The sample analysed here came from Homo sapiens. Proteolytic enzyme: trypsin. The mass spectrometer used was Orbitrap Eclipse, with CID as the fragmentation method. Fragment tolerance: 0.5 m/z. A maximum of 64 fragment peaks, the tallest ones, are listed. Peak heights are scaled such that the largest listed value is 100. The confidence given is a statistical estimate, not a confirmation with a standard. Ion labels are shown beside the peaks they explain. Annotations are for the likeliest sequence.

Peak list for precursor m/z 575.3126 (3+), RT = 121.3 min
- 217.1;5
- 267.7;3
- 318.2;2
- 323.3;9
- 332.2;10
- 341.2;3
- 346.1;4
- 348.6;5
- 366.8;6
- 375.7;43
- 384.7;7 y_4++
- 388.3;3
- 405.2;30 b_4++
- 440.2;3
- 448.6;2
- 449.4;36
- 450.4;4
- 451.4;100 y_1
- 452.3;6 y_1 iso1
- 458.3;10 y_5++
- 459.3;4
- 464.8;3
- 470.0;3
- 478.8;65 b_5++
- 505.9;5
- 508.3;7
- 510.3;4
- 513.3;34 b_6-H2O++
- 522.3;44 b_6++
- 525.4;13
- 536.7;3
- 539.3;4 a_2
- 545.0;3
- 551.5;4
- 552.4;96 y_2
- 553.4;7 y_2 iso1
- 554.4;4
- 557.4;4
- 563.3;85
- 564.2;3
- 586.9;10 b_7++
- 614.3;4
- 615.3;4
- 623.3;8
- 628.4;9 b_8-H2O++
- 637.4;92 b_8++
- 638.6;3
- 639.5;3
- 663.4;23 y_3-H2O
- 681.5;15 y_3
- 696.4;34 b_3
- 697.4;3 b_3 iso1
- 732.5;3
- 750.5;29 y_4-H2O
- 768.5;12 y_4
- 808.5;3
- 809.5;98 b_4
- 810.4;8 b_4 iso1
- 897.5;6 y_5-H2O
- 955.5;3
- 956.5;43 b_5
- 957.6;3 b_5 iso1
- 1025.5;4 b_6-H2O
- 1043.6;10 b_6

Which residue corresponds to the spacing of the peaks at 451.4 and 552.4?
For a gap of 101.0, the match is threonine (T), with residue mass 101.0.

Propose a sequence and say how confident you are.
  [TMTpro]-MMEIFSETK[TMTpro]: 0.99